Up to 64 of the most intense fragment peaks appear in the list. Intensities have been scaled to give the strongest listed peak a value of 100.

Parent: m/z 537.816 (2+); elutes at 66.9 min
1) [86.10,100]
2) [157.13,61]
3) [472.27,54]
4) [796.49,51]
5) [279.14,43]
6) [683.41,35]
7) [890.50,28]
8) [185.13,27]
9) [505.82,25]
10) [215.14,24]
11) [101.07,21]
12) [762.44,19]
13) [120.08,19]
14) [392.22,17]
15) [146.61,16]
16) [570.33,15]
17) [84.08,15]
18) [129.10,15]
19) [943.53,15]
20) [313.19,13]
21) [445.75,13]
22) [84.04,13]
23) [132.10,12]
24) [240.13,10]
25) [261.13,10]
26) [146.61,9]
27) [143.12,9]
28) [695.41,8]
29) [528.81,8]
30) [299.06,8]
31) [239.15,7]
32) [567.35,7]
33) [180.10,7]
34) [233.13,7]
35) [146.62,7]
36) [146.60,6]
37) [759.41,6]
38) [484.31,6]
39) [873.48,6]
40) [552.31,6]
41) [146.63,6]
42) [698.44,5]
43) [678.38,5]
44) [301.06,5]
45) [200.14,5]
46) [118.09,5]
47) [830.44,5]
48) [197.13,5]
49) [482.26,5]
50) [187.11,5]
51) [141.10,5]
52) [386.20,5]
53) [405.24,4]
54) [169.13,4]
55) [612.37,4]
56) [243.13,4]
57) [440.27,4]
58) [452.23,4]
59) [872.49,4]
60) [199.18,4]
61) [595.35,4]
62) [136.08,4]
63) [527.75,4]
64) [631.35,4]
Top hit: ALQKEILM[Oxidation]L
How sure: 99%
Modifications: oxidation on M8
Chemical formula: C48H87N11O14S
Theoretical neutral mass: 1073.6155 Da
Matched intensity: 74%
Bonds covered: 6 of 8
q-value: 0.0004
Protein match: Serine/threonine-protein kinase MRCK beta (CDC42BPB, Q9Y5S2)
Location: 728-736
Protein's organism: Homo sapiens
Assignments:
1) [86.10,100] = immonium L/I
2) [157.13,61] = a2
3) [472.27,54] = b8^2
4) [796.49,51] = b7
5) [279.14,43] = y2
6) [683.41,35] = b6
7) [890.50,28] = y7
8) [185.13,27] = b2
9) [505.82,25] = p-64^2
10) [215.14,24] = y2-64
11) [101.07,21] = immonium Q
12) [762.44,19] = y6
13) [120.08,19] = unknown
14) [392.22,17] = y3
15) [146.61,16] = unknown
16) [570.33,15] = b5
17) [84.08,15] = immonium K-17
18) [129.10,15] = unknown
19) [943.53,15] = b8
20) [313.19,13] = b3
21) [445.75,13] = y7^2
22) [84.04,13] = immonium E-18
23) [132.10,12] = y1
24) [240.13,10] = unknown
25) [261.13,10] = y2-18
26) [146.61,9] = unknown
27) [143.12,9] = unknown
28) [695.41,8] = unknown
29) [528.81,8] = p-18^2
30) [299.06,8] = unknown
31) [239.15,7] = unknown
32) [567.35,7] = unknown
33) [180.10,7] = unknown
34) [233.13,7] = unknown
35) [146.62,7] = unknown
36) [146.60,6] = unknown
37) [759.41,6] = unknown
38) [484.31,6] = int. KEIL
39) [873.48,6] = y7-17
40) [552.31,6] = b5-18
41) [146.63,6] = unknown
42) [698.44,5] = y6-64
43) [678.38,5] = unknown
44) [301.06,5] = unknown
45) [200.14,5] = unknown
46) [118.09,5] = unknown
47) [830.44,5] = unknown
48) [197.13,5] = unknown
49) [482.26,5] = unknown
50) [187.11,5] = unknown
51) [141.10,5] = unknown
52) [386.20,5] = int. QKE
53) [405.24,4] = unknown
54) [169.13,4] = unknown
55) [612.37,4] = unknown
56) [243.13,4] = int. EI
57) [440.27,4] = unknown
58) [452.23,4] = unknown
59) [872.49,4] = y7-18
60) [199.18,4] = unknown
61) [595.35,4] = unknown
62) [136.08,4] = unknown
63) [527.75,4] = unknown
64) [631.35,4] = unknown

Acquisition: Sample species: Homo sapiens. Sample details: run type: fraction series; strain: SK-N-MC expressing HLA-A*02:01; material: cells; health: Ewing sarcoma; treatment: interferon gamma; dose: 100 IU/mL; time: 24 h; extract: HLA class I peptides (bb7.2 immunoprecipitation); fraction: 8. Enzyme: none (no digestion step). Fragmentation was carried out by HCD, with Orbitrap Fusion as the instrument.